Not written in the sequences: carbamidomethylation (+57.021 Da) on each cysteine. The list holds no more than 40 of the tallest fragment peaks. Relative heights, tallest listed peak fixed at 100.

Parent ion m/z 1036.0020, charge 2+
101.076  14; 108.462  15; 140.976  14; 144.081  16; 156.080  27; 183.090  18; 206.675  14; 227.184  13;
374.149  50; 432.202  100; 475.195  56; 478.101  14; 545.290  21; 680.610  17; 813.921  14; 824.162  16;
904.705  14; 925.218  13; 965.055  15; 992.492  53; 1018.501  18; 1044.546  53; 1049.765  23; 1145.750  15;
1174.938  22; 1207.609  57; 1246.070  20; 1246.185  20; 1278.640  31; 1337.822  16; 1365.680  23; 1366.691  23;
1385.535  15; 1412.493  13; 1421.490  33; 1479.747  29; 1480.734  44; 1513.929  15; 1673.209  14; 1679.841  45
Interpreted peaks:
  432.20 y3 +PCR
  545.29 y4 +I
  1044.55 y9
  1207.61 y10 +Y
  1278.64 y11 +A
  1365.68 y12 +S
  1479.75 y13 +N
  1679.84 y15 +TV
  374.15 b2-H2O
  475.20 b3-H2O
  1366.69 y12 isotope
Possible peptides:
1) [Acetyl]-WYTVNSAYGDTIIIPCR, probability 0.99
Theoretical neutral mass: 2069.9881 Da; Mass error: +0.7 ppm; Intensity explained: 47%; Backbone bonds with an ion: 8 of 16; Source protein: CD166 antigen (ALCAM, Q13740); Residues: 28-44

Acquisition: The sample is from Homo sapiens. Precursors were fragmented using HCD.